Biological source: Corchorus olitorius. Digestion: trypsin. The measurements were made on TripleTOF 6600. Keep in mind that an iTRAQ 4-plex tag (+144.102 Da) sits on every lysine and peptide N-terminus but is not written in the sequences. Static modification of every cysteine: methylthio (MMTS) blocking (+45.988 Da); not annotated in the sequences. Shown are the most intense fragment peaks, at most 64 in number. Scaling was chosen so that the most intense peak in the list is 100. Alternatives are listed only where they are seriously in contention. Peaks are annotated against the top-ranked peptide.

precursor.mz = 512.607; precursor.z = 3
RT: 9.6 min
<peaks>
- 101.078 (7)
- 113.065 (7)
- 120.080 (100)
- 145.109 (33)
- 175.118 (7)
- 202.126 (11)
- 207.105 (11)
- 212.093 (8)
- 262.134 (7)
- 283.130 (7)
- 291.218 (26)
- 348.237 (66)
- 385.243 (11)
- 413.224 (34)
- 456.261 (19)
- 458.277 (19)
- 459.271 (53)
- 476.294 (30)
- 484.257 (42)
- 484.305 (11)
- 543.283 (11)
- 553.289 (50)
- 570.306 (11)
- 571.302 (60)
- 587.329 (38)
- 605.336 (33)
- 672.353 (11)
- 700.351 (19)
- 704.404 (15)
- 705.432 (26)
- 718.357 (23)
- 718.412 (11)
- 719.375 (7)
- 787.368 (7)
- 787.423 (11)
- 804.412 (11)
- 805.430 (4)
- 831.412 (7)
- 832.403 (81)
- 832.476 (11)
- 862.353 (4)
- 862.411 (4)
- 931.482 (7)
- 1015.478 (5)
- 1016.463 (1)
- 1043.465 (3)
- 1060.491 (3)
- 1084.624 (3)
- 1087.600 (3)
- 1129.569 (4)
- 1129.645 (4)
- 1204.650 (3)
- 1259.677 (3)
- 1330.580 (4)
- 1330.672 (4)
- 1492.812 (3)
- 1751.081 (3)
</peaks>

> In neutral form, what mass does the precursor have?
(m/z − 1.00728) × 3 = 1534.799 Da.

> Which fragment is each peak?
291.218 y1; 348.237 y2; 476.294 y3; 605.336 y4; 704.404 y5; 413.224 b4; 484.257 b5; 571.302 b6; 718.357 b7; 832.403 b8; 931.482 b9; 459.271 y3-17; 587.329 y4-18; 553.289 b6-18; 700.351 b7-18; 804.412 a8; 120.080 imm. F; 145.109 cleaved tag

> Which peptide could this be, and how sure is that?
1) GPGGASFNVEQGK (prob. 99%)

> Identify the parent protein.
Multicopper oxidase, type 1 (COLO4_26051, A0A1R3HZ71), residues 197 to 209.

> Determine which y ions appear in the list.
y1, y2, y3, y4 and y5.

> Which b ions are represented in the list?
b4, b5, b6, b7, b8 and b9.